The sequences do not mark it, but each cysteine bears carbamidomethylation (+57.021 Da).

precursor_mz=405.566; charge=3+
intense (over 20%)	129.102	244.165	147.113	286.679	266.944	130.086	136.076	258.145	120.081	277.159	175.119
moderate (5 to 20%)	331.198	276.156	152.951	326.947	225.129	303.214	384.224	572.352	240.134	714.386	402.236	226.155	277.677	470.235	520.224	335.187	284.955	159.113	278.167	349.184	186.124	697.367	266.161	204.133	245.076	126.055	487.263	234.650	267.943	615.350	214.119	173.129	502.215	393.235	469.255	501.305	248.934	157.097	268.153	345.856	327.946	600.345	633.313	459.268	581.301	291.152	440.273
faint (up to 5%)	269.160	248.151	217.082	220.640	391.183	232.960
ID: KRDSINVASPK
Assignment confidence: 0.99
Also possible: nothing close
Mods: none; Chemical formula: C51H91N17O17; Share of listed intensity explained: 47%; Protein: Cobalt chelatase (cbiK, Q73JB9); Protein positions: 53-63; Protein's organism: Treponema denticola; Measured neutral mass: 1213.676 Da
Peaks accounted for: y1-H2O (129.102), y1-NH3 (130.086), y1 (147.113), y3-H2O(2+) (157.097), y2-H2O (226.155), int(VAS-H2O) (240.134), y2 (244.165), int(VAS) (258.145), y3 (331.198), b6-NH3(2+) (349.184), y4-H2O (384.224), y4 (402.236), a4 (459.268), b4-H2O (469.255), b4-NH3 (470.235), b4 (487.263), y5 (501.305), a5 (572.352), b5 (600.345), y6 (615.350), b6-NH3 (697.367), b6 (714.386)

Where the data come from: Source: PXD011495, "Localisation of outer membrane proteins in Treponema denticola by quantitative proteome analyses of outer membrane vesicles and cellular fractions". Source organism: Treponema denticola ATCC 35405. The proteins underwent trypsin digestion. The peptides were measured on Q Exactive.